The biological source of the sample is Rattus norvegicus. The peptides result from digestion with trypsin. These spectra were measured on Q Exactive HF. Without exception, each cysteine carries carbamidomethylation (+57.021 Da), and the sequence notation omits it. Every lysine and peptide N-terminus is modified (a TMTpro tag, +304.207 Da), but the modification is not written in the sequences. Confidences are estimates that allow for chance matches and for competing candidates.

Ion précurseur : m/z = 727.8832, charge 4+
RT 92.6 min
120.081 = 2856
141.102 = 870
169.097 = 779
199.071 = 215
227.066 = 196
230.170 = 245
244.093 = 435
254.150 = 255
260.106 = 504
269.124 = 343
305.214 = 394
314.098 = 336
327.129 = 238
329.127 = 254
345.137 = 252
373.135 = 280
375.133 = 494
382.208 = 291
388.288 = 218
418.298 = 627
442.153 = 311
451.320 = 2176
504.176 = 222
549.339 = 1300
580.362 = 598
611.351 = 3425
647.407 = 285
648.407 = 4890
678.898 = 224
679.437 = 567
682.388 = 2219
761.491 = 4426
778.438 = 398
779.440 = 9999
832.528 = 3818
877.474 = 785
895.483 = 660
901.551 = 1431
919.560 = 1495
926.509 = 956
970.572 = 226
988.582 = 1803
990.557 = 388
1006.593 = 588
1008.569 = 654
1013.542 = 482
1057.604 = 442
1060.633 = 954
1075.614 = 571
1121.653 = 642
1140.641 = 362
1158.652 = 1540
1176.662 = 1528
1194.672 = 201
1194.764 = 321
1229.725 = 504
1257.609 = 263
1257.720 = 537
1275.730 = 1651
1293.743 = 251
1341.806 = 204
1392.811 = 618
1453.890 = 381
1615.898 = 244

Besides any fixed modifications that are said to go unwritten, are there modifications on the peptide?
No, there is none to report.

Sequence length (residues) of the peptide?
21 residues in total.

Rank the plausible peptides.
#1 IMVLASSSTVVMQDESFPACK (prob. 99%)

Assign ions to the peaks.
immonium F (120.081), internal PA-CO (141.102), internal PA (169.097), internal QD (244.093), internal MQ (260.106), cleaved tag (305.214), internal PAC (329.127), internal QDE (373.135), internal MQD (375.133), b(1) (418.298), y(1) (451.320), internal MQDE (504.176), b(2) (549.339), y(2) (611.351), b(3) (648.407), y(3) (682.388), b(4) (761.491), y(4) (779.440), b(5) (832.528), b(6)-H2O (901.551), b(6) (919.560), y(5) (926.509), b(7)-H2O (988.582), b(7) (1006.593), y(6) (1013.542), b(8)-H2O (1075.614), b(9)-H2O (1176.662), b(9) (1194.672), y(8) (1257.609), b(10)-H2O (1275.730), b(10) (1293.743), b(11) (1392.811)

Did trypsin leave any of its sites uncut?
No site was missed.